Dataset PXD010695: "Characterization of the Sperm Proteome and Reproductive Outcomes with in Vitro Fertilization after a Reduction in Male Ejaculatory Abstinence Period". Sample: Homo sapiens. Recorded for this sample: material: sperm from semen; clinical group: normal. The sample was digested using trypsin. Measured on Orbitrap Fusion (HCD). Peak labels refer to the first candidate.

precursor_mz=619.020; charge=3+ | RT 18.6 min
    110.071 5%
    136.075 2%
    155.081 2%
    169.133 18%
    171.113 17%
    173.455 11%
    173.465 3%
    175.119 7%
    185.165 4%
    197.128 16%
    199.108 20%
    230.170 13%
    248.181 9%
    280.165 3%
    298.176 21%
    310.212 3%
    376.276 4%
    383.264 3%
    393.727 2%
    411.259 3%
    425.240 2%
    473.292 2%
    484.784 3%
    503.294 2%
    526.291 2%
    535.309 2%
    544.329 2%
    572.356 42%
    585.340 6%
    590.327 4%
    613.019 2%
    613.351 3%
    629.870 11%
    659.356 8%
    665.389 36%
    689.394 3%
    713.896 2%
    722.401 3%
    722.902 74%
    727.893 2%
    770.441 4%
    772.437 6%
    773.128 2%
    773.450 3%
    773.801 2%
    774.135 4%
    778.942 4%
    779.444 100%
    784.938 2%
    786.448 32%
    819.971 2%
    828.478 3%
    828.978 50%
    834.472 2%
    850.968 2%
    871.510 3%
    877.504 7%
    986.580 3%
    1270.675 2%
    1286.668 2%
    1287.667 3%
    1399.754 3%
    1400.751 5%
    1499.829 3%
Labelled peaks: y1 = 175.119; y4 = 503.294; y5 = 590.327; y6 = 689.394; y7 = 786.448; y7^2+ = 393.727; y8^2+ = 572.356; y9^2+ = 629.870; y10^2+ = 665.389; y11^2+ = 722.902; y12^2+ = 779.444; y13^2+ = 828.978; y14^2+ = 877.504; y14^3+ = 585.340; b2 = 199.108; b3 = 298.176; b4 = 411.259; b5 = 526.291; b8^2+ = 535.309; y11-H2O^2+ = 713.896; y12-H2O^2+ = 770.441; y13-H2O^2+ = 819.971; b3-H2O = 280.165; a2 = 171.113; a4 = 383.264; precursor-H2O^3+ = 613.019; precursor-NH3^3+ = 613.351; int PV-CO = 169.133; int PV = 197.128; int PVI = 310.212; int PVID = 425.240; int DK[TMT6plex] = 473.292; int ADK[TMT6plex] = 544.329; int DADK[TMT6plex] = 659.356; intact tag = 230.170
Leading candidate: TPVIDADK[TMT6plex]PVSSQLR (99%)
Molecular formula: C78[13C]4H140N21[15N]O26
Calculated monoisotopic mass: 1854.0414 Da
Cleavages seen: 12 of 14
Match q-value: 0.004
Protein: Cytoplasmic dynein 1 heavy chain 1 (DYNC1H1, Q14204)
Position in protein: 122-136
Protein's organism: Homo sapiens
Measured neutral mass: 1854.038 Da
Stretches of unproven order: S12-L14